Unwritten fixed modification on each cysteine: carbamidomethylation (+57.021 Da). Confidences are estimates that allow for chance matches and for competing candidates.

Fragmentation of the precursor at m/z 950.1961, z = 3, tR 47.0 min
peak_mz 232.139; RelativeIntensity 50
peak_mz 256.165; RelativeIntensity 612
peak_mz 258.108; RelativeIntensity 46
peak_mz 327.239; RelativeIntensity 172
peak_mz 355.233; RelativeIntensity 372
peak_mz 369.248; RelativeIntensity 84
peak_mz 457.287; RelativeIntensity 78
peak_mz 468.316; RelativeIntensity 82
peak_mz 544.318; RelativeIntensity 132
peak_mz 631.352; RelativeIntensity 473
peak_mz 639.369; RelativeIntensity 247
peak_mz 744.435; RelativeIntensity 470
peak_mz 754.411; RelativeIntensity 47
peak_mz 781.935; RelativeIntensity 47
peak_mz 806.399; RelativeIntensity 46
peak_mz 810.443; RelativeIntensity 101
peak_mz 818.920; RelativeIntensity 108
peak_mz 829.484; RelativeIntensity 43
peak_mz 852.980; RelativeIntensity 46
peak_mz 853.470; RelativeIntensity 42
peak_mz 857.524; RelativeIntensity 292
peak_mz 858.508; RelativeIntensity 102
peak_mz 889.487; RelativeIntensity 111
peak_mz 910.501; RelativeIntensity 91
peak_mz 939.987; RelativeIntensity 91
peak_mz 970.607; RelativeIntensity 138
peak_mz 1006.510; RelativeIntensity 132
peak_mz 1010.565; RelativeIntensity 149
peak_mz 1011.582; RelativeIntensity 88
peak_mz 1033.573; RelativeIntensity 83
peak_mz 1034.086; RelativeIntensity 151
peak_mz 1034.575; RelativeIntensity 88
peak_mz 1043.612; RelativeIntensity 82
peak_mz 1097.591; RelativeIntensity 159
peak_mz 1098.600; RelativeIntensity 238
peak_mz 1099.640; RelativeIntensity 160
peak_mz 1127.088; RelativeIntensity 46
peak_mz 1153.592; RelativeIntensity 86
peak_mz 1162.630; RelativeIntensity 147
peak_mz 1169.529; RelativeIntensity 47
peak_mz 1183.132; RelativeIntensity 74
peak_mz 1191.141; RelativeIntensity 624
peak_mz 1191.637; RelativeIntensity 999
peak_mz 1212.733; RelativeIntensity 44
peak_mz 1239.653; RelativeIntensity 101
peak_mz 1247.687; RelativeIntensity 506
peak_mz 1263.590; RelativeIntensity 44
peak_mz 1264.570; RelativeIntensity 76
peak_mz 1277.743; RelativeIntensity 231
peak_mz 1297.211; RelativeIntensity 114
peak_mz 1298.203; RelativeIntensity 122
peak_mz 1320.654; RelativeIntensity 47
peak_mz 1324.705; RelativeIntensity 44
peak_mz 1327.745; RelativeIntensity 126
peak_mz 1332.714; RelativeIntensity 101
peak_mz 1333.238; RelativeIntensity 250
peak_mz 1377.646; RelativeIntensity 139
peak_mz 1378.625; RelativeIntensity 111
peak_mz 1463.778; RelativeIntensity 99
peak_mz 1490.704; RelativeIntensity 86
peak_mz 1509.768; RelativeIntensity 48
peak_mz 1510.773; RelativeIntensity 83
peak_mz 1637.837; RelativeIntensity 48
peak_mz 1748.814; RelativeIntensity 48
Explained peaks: 457.287: y4 | 544.318: y5 | 631.352: y6 | 744.435: y7 | 857.524: y8 | 970.607: y9 | 1099.640: y10 | 1212.733: y11 | 1033.573: y19++ | 1162.630: y21++ | 1191.141: y22++ | 1247.687: y23++ | 1297.211: y24++ | 1332.714: y25++ | 256.165: b3 | 355.233: b4 | 468.316: b5 | 1097.591: b11 | 754.411: b15++ | 818.920: b16++ | 939.987: b18++ | 327.239: a4 | 1191.637: y22++ 13C
Best hit: ALAVLGEEGTRPEALELELLLSSGRPK, probability 99%
Modifications: none
Elemental formula: C125H214N34O41
Calculated mass: 2847.5706 Da
Precursor mass error: -1.4 ppm
Explained intensity: 60%
Bonds covered: 16 of 26
Protein match: BLOC-2 complex member HPS6 (HPS6, Q86YV9)
Precursor neutral mass: 2847.566 Da

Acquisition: Material from Homo sapiens was analysed. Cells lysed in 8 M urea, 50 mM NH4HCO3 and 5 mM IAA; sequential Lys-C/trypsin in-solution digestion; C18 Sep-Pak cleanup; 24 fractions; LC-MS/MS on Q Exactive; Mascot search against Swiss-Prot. Experimental condition: run type: fraction series; strain: MHCC97H; material: cells; health: hepatocellular carcinoma; method: Q Exactive, data-dependent LC-MS/MS; fraction: fraction 12. Peptide fragmentation: HCD.